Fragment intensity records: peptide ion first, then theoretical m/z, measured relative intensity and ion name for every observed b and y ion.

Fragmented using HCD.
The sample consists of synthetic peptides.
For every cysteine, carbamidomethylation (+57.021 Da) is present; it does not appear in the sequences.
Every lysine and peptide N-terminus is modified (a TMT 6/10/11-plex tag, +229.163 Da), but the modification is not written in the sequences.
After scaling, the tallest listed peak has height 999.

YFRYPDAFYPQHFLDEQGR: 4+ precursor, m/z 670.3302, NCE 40
- [175.119,360] = y1
- [232.140,60] = y2
- [348.705,90] = b3²⁺
- [360.199,240] = y3
- [393.234,80] = b1
- [430.237,30] = b4²⁺
- [489.242,519] = y4
- [501.244,100] = y8²⁺
- [536.277,789] = b6²⁺
- [540.302,60] = b2
- [571.795,410] = b7²⁺
- [604.269,340] = y5
- [645.329,999] = b8²⁺
- [696.403,60] = b3
- [717.353,649] = y6
- [726.861,909] = b9²⁺
- [775.388,180] = b10²⁺
- [839.417,360] = b11²⁺
- [859.466,30] = b4
- [864.421,769] = y7
- [1001.480,290] = y8
- [1071.546,140] = b6
- [1129.538,60] = y9
- [1142.583,110] = b7
- [1226.591,70] = y10
- [1289.652,180] = b8
- [1452.715,90] = b9

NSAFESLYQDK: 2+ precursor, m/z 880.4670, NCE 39
- [344.213,370] = b1
- [376.276,999] = y1
- [431.245,380] = b2
- [491.303,220] = y2
- [502.282,420] = b3
- [619.361,190] = y3
- [649.351,230] = b4
- [778.393,290] = b5
- [782.425,220] = y4
- [865.425,290] = b6
- [895.509,70] = y5
- [978.509,120] = b7
- [982.541,110] = y6
- [1111.583,50] = y7
- [1141.573,60] = b8
- [1258.652,40] = y8
- [1269.631,20] = b9
- [1329.689,20] = y9
- [1384.658,40] = b10
- [1416.721,20] = y10

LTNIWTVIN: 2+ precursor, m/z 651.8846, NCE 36
- [133.061,227] = y1
- [246.145,216] = y2
- [343.254,134] = b1
- [444.302,51] = b2
- [558.345,649] = b3
- [671.429,999] = b4
- [857.508,433] = b5
- [958.556,628] = b6
- [1057.624,144] = b7

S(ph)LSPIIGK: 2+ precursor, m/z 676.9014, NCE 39
- [376.276,999] = y1
- [378.763,40] = y5²⁺
- [397.169,250] = b1
- [433.297,789] = y2
- [546.381,559] = y3
- [597.285,40] = b3
- [659.465,70] = y4
- [756.518,729] = y5
- [807.422,120] = b5
- [843.550,240] = y6
- [956.634,100] = y7

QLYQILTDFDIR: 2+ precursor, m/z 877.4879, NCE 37
- [175.119,170] = y1
- [288.203,999] = y2
- [358.229,300] = b1
- [403.230,20] = y3
- [471.313,190] = b2
- [550.298,180] = y4
- [634.376,150] = b3
- [665.325,20] = y5
- [762.435,280] = b4
- [766.373,30] = y6
- [875.519,180] = b5
- [879.457,50] = y7
- [988.603,90] = b6
- [992.541,40] = y8
- [1089.651,20] = b7
- [1120.600,50] = y9
- [1204.677,80] = b8
- [1283.663,80] = y10
- [1396.747,70] = y11
- [1466.773,90] = b10
- [1579.857,20] = b11

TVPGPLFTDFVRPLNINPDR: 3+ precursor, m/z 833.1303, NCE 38
- [175.119,999] = y1
- [290.146,12] = y2
- [331.218,999] = b1
- [387.199,151] = y3
- [430.286,848] = b2
- [469.756,23] = y8²⁺
- [501.242,58] = y4
- [527.339,12] = b3
- [547.807,23] = y9²⁺
- [584.361,314] = b4
- [597.341,23] = y10²⁺
- [614.326,46] = y5
- [670.875,523] = y11²⁺
- [728.369,174] = y6
- [778.913,23] = y13²⁺
- [780.443,46] = b12²⁺
- [794.497,151] = b6
- [841.453,35] = y7
- [852.447,35] = y14²⁺
- [908.989,23] = y15²⁺
- [938.505,325] = y8
- [941.566,23] = b7
- [942.533,70] = b15²⁺
- [957.515,46] = y16²⁺
- [986.026,70] = y17²⁺
- [999.075,12] = b16²⁺
- [1034.552,523] = y18²⁺
- [1042.613,23] = b8
- [1056.096,46] = b17²⁺
- [1084.087,58] = y19²⁺
- [1157.640,81] = b9
- [1162.136,93] = b19²⁺
- [1304.709,12] = b10
- [1340.743,12] = y11

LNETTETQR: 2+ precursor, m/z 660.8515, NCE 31
- [175.119,999] = y1
- [303.178,110] = y2
- [343.254,390] = b1
- [404.225,609] = y3
- [457.297,260] = b2
- [586.340,400] = b3
- [687.387,310] = b4
- [735.363,480] = y6
- [788.435,280] = b5
- [864.406,170] = y7
- [917.478,949] = b6
- [978.449,789] = y8
- [1018.525,350] = b7
- [1146.584,410] = b8

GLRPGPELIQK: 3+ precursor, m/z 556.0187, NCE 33
- [278.692,190] = b3²⁺
- [309.213,80] = y3²⁺
- [355.729,130] = b5²⁺
- [376.276,380] = y1
- [468.777,549] = b7²⁺
- [478.803,100] = y6²⁺
- [504.334,999] = y2
- [525.319,260] = b8²⁺
- [581.861,340] = b9²⁺
- [617.418,470] = y3
- [645.890,240] = b10²⁺
- [730.502,360] = y4
- [936.546,80] = b7
- [1110.672,80] = y8

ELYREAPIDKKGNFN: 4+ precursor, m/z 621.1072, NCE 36
- [133.061,50] = y1
- [280.129,20] = y2
- [359.213,180] = b1
- [396.234,260] = b4²⁺
- [460.756,170] = b5²⁺
- [472.297,300] = b2
- [496.274,160] = b6²⁺
- [497.629,70] = y9³⁺
- [583.358,679] = y6²⁺
- [616.356,120] = y12³⁺
- [635.360,200] = b3
- [640.872,150] = y7²⁺
- [658.856,999] = b9²⁺
- [670.711,40] = y13³⁺
- [697.414,90] = y8²⁺
- [708.405,110] = y14³⁺
- [745.940,669] = y9²⁺
- [781.459,160] = y10²⁺
- [808.451,40] = y5
- [837.485,80] = b10²⁺
- [845.980,120] = y11²⁺

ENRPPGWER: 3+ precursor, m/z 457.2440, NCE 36
- [175.119,999] = y1
- [304.162,50] = y2
- [315.182,420] = b3²⁺
- [322.661,130] = y5²⁺
- [359.213,320] = b1
- [363.708,30] = b4²⁺
- [371.188,300] = y6²⁺
- [412.235,10] = b5²⁺
- [440.746,180] = b6²⁺
- [473.256,220] = b2
- [506.260,400] = y8²⁺
- [533.785,290] = b7²⁺
- [547.262,360] = y4
- [598.307,430] = b8²⁺
- [629.357,70] = b3
- [644.315,909] = y5
- [741.368,859] = y6

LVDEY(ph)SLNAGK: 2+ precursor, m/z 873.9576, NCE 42
- [343.254,999] = b1
- [376.276,270] = y1
- [433.297,420] = y2
- [442.323,380] = b2
- [504.334,350] = y3
- [557.350,829] = b3
- [618.377,270] = y4
- [686.392,290] = b4
- [731.461,100] = y5
- [818.493,120] = y6
- [929.422,100] = b5
- [1016.454,80] = b6
- [1061.523,30] = y7
- [1129.538,30] = b7
- [1190.566,30] = y8
- [1243.581,60] = b8
- [1305.593,30] = y9
- [1404.661,20] = y10

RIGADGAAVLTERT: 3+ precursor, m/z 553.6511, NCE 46
- [120.066,30] = y1
- [193.639,110] = b1²⁺
- [276.167,180] = y2
- [278.692,60] = b3²⁺
- [314.211,80] = b4²⁺
- [371.724,999] = b5²⁺
- [386.271,70] = b1
- [400.235,270] = b6²⁺
- [405.209,260] = y3
- [435.753,440] = b7²⁺
- [471.272,679] = b8²⁺
- [506.257,310] = y4
- [520.806,370] = b9²⁺
- [556.377,30] = b3
- [577.348,50] = b10²⁺
- [619.341,390] = y5
- [627.414,50] = b4
- [692.393,40] = b12²⁺
- [718.409,170] = y6
- [742.441,240] = b5
- [789.446,130] = y7
- [799.462,90] = b6
- [860.484,20] = y8
- [870.500,100] = b7
- [917.505,120] = y9
- [941.537,220] = b8
- [1032.532,20] = y10
- [1040.605,70] = b9
- [1160.591,30] = y12

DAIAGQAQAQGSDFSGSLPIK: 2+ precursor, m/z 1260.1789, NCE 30
- [345.197,190] = b1
- [376.276,440] = y1
- [416.234,190] = b2
- [489.360,20] = y2
- [529.318,310] = b3
- [586.413,999] = y3
- [600.355,260] = b4
- [657.377,90] = b5
- [699.497,100] = y4
- [785.435,210] = b6
- [843.550,90] = y6
- [856.473,170] = b7
- [930.582,70] = y7
- [984.531,170] = b8
- [1055.568,140] = b9
- [1077.651,130] = y8
- [1183.627,130] = b10
- [1192.677,40] = y9
- [1240.648,20] = b11
- [1279.710,30] = y10
- [1327.680,30] = b12
- [1336.731,100] = y11
- [1442.707,70] = b13
- [1464.790,40] = y12
- [1535.827,50] = y13
- [1589.776,20] = b14
- [1663.885,20] = y14
- [1676.808,10] = b15
- [1734.922,30] = y15
- [1820.861,10] = b17
- [1920.002,20] = y17
- [1933.945,30] = b18

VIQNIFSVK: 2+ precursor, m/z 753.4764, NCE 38
- [329.239,999] = b1
- [376.276,619] = y1
- [442.323,450] = b2
- [475.344,200] = y2
- [562.376,360] = y3
- [570.381,290] = b3
- [684.424,390] = b4
- [709.445,410] = y4
- [797.508,230] = b5
- [822.529,120] = y5
- [936.572,150] = y6
- [944.577,130] = b6
- [1031.609,100] = b7
- [1064.630,120] = y7
- [1130.677,50] = b8
- [1177.714,160] = y8